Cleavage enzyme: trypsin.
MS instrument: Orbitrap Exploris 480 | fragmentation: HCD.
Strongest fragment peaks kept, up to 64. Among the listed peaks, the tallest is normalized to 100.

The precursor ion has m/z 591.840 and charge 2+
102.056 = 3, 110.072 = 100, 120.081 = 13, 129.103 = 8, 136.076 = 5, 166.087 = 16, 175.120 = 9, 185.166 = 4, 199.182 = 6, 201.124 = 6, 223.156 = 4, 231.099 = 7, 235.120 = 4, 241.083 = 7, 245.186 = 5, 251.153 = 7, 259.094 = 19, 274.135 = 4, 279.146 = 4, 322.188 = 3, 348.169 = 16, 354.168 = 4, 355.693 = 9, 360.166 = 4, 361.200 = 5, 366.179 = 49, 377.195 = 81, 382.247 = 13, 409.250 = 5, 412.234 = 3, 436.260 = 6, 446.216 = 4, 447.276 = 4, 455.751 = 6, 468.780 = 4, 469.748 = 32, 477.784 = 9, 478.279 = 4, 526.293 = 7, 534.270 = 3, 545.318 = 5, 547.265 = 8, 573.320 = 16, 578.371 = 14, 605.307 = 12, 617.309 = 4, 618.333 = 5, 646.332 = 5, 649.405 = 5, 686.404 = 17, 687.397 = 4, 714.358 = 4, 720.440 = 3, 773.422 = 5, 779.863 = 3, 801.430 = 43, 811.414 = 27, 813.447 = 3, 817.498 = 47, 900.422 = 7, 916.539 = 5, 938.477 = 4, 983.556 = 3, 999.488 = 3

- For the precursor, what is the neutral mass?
  By the relation M = (m/z − 1.00728) × 2, M is 1181.665 Da.

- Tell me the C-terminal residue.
  L/I (leucine or isoleucine).

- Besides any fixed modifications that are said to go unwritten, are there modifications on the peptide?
  No, nothing to report.

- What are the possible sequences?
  {"DIHPAAPVHLL": "very strong"}

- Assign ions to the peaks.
  245.186 (y2); 382.247 (y3); 578.371 (y5); 649.405 (y6); 720.440 (y7); 817.498 (y8); 409.250 (y8²⁺); 477.784 (y9²⁺); 366.179 (b3); 534.270 (b5); 605.307 (b6); 801.430 (b8); 938.477 (b9); 469.748 (b9²⁺); 526.293 (b10²⁺); 348.169 (b3-H2O); 201.124 (a2); 223.156 (internal-IH-CO); 235.120 (internal-HP); 251.153 (internal-IH); 377.195 (internal-HPAA); 436.260 (internal-PAAPV); 447.276 (internal-PVHL); 573.320 (internal-PAAPVH); 110.072 (imm(H))

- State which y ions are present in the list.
  y2, y3, y5, y6, y7, y8 and y9.

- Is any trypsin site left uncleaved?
  The peptide contains none.

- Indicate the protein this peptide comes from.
  HIT domain-containing protein (GFC01_05190, A0A6N7INV9, Desulfofundulus thermobenzoicus), residues 30 to 40; number of other genes with the same peptide: 1.

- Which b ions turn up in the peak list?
  b3, b5, b6, b8, b9 and b10.